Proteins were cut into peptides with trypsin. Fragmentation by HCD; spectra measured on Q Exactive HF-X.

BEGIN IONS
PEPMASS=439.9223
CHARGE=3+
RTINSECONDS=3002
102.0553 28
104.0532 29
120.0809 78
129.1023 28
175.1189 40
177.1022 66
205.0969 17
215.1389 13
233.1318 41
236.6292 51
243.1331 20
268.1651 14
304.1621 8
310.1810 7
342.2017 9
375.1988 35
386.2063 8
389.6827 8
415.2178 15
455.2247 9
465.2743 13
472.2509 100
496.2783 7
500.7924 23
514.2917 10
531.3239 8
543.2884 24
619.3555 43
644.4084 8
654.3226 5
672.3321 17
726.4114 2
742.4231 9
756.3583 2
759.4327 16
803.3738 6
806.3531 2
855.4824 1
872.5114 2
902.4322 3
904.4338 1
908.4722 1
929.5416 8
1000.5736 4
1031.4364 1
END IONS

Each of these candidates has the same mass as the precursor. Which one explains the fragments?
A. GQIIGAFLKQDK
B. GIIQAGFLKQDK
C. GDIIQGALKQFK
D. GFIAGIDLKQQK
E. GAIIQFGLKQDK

D.

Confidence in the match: 99%
Assignments: 120.0809 [Imm-F], 129.1023 [y1-18], 177.1022 [a2], 205.0969 [b2], 342.2017 [int. IDL], 386.2063 [y3-17], 465.2743 [y8^2], 500.7924 [y9^2], 531.3239 [y4], 644.4084 [y5], 759.4327 [y6], 872.5114 [y7], 929.5416 [y8], 1000.5736 [y9]
Another precursor seems to contribute: ATLEVMEAPAER, charge 3, m/z 439.56; its peaks: 175.1189 [y1], 304.1621 [y2], 375.1988 [y3], 415.2178 [b4], 472.2509 [y4], 543.2884 [y5], 672.3321 [y6], 803.3738 [y7]